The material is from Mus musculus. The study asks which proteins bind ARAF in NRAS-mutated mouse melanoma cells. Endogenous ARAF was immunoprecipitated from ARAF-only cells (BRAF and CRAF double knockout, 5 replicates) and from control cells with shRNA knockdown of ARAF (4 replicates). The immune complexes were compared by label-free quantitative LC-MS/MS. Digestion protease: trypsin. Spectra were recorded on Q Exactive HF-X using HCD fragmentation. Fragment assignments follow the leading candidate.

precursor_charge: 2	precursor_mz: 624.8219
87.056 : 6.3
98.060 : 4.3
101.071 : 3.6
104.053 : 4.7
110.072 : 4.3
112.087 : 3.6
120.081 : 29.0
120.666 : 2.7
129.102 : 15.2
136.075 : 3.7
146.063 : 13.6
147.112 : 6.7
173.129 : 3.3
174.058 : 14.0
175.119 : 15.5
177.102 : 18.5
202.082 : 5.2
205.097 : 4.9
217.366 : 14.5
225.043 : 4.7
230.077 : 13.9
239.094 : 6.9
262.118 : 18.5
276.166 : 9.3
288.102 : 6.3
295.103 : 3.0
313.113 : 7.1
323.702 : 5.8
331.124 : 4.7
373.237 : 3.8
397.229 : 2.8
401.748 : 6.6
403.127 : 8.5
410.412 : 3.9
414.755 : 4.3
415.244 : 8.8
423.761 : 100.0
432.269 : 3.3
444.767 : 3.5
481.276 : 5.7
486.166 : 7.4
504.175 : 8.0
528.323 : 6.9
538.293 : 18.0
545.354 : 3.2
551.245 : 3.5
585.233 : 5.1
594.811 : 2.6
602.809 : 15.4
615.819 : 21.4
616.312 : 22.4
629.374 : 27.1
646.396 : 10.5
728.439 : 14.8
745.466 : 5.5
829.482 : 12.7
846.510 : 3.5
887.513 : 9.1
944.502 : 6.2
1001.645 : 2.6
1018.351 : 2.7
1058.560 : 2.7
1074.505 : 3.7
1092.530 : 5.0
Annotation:
423.76 → y7 2+
629.37 → y5-NH3
616.31 → p-NH3 2+
615.82 → p-H2O 2+
538.29 → y9 2+
175.12 → y1
728.44 → y6-NH3
174.06 → b1
230.08 → ND internal
146.06 → a1
829.48 → y7-NH3
646.40 → y5
276.17 → y2
415.24 → y3-NH3
403.13 → b3
504.18 → b4
486.17 → b4-H2O
313.11 → NDT-H2O internal
528.32 → y4-NH3
87.06 → N immonium
288.10 → b2
323.70 → y5 2+
481.28 → y8 2+
745.47 → y6
202.08 → ND-CO internal
585.23 → b5-H2O
331.12 → NDT internal
104.05 → M immonium
414.76 → y7-H2O 2+
373.24 → y6 2+
112.09 → R-NH3 immonium
846.51 → y7
432.27 → y3
545.35 → y4
1058.56 → y9-NH3
Interpretation: [+42.0106]-MNDTVTIRTR [moderate] / [+42.0106]-MNDTVTLRTR [very low]
These differ only by I and L, which have the same mass.